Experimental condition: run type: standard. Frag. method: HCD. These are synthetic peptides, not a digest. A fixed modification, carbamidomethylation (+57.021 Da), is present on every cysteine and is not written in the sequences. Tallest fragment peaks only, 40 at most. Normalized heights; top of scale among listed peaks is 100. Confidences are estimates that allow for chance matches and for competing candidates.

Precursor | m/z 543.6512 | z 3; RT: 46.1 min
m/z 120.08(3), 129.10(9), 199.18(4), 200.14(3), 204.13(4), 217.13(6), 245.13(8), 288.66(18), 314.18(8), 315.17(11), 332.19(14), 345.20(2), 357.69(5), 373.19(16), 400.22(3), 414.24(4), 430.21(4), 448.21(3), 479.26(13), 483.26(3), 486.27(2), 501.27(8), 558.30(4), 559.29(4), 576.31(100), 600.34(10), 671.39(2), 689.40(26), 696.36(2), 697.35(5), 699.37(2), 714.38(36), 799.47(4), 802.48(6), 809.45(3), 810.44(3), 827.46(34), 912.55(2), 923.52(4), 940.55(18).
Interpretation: KVGDTVNLLIPFQGK (confident)
Elemental formula: C75H125N19O21
Precursor mass error: +1.2 ppm
Matched intensity: 94%
Bond coverage: 10 of 14
Neutral mass: 1627.932 Da
Residues the ladder does not order: K1-D4, G14-K15
Fragment ions: 204.13 y2, 332.19 y3, 479.26 y4, 576.31 y5, 288.66 y5^2, 689.40 y6, 802.48 y7, 400.22 b4, 501.27 b5, 600.34 b6, 714.38 b7, 357.69 b7^2, 827.46 b8, 414.24 b8^2, 940.55 b9, 129.10 y1-H2O, 314.18 y3-H2O, 315.17 y3-NH3, 559.29 y5-NH3, 483.26 b5-H2O, 697.35 b7-NH3, 809.45 b8-H2O, 810.44 b8-NH3, 923.52 b9-NH3, 799.47 a8, 912.55 a9, 217.13 internal-PF-CO, 245.13 internal-PF, 373.19 internal-PFQ, 430.21 internal-PFQG, 486.27 internal-IPFQ, 120.08 imm F